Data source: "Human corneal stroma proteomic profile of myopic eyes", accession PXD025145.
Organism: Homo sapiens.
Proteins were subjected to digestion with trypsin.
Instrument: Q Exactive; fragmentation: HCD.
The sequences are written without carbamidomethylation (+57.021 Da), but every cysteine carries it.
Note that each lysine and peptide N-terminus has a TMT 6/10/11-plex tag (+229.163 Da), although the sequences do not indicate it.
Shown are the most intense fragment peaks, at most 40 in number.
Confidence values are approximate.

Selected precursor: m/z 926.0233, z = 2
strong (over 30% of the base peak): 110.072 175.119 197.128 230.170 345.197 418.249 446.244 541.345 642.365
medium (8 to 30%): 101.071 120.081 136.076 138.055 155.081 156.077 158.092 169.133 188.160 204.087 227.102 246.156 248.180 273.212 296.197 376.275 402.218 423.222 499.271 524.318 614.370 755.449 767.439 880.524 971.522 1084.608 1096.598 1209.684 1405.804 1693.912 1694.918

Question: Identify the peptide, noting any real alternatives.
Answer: DTPVLSELPEPVVAR - confident, 99%

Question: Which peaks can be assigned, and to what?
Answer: y1-NH3+ (158.092), int PV-CO (169.133), y1+ (175.119), int PV (197.128), int PE (227.102), intact tag (230.170), y2+ (246.156), int PVV (296.197), b1+ (345.197), a2+ (418.249), int PEPV (423.222), b2+ (446.244), y5-NH3+ (524.318), y5+ (541.345), a4+ (614.370), b4+ (642.365), b5+ (755.449), y7+ (767.439), y8+ (880.524), b7+ (971.522), b8+ (1084.608), y10+ (1096.598), y11+ (1209.684), y13+ (1405.804)

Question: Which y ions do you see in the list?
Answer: y1, y2, y5, y7, y8, y10, y11 and y13.

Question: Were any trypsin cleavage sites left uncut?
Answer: There are none.